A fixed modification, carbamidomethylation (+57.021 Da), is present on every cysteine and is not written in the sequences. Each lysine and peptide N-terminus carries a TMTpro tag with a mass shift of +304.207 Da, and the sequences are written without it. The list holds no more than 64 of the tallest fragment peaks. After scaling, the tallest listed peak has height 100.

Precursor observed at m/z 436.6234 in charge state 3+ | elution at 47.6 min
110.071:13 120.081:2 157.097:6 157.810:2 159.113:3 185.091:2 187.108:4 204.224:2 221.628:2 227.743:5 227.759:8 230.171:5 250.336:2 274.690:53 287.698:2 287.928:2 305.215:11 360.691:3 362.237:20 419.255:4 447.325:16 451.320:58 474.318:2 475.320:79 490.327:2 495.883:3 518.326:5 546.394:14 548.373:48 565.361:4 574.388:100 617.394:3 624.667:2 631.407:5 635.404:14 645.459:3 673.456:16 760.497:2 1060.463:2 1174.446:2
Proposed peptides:
* GLVVSPK, confident
Mods: only the fixed ones
Calculated monoisotopic mass: 1306.8470 Da
Mass error: +1.1 ppm
Source protein: Thioredoxin-like protein 4A (TXNL4A, P83876)
Protein positions: 128-134
Fragment annotation:
110.071 13 unknown
120.081 2 unknown
157.097 6 internal-SP-CO
157.810 2 unknown
159.113 3 internal-VS-CO
185.091 2 internal-SP
187.108 4 internal-VS
204.224 2 unknown
221.628 2 unknown
227.743 5 unknown
227.759 8 unknown
230.171 5 unknown
250.336 2 unknown
274.690 53 y2^2+
287.698 2 unknown
287.928 2 unknown
305.215 11 tag ion
360.691 3 unknown
362.237 20 b1
419.255 4 unknown
447.325 16 a2
451.320 58 y1
474.318 2 unknown
475.320 79 b2
490.327 2 unknown
495.883 3 unknown
518.326 5 unknown
546.394 14 a3
548.373 48 y2
565.361 4 unknown
574.388 100 b3
617.394 3 y3-H2O
624.667 2 unknown
631.407 5 unknown
635.404 14 y3
645.459 3 a4
673.456 16 b4
760.497 2 unknown
1060.463 2 unknown
1174.446 2 unknown

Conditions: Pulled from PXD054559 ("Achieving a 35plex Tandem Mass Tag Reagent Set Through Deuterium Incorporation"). In terms of species, the sample is from Homo sapiens. Sample conditions: material: cells. Enzyme used for proteolysis: trypsin. Fragmentation method: HCD.